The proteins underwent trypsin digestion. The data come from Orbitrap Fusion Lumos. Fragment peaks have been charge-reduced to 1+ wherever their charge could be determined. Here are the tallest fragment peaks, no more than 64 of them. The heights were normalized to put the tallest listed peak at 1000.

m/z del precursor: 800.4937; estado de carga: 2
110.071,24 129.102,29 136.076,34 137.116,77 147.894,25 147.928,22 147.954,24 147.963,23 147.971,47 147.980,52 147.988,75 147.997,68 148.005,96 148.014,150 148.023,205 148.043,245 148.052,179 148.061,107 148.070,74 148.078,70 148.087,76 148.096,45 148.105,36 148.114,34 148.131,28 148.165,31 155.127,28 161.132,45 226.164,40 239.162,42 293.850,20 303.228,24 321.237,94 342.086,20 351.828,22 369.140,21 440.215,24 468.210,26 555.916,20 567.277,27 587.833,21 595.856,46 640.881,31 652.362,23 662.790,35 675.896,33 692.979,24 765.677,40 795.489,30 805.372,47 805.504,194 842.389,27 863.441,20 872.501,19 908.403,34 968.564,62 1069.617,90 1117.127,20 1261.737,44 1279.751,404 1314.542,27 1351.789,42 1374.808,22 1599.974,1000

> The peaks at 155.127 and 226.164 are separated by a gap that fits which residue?
Measured gap 71.037 versus residue mass 71.037: a match to alanine (A).

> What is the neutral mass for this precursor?
(m/z − 1.00728) × 2 = 1598.973 Da.

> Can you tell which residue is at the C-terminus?
K (lysine).

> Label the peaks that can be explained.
{"y1": 155.127, "y2": 226.164, "y8": 805.504, "y9": 968.564, "y10": 1069.617, "y12": 1279.751, "y13^2": 675.896, "b3": 321.237, "b7": 795.489, "b11^2": 595.856, "b12": 1261.737, "y1-H2O": 137.116, "b3-H2O": 303.228, "parent": 1599.974, "immonium Y": 136.076}

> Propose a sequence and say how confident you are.
K[Label:13C(6)15N(2)]LAPITYPQGLALAK[Label:13C(6)15N(2)]
Assignment confidence: confident, 99%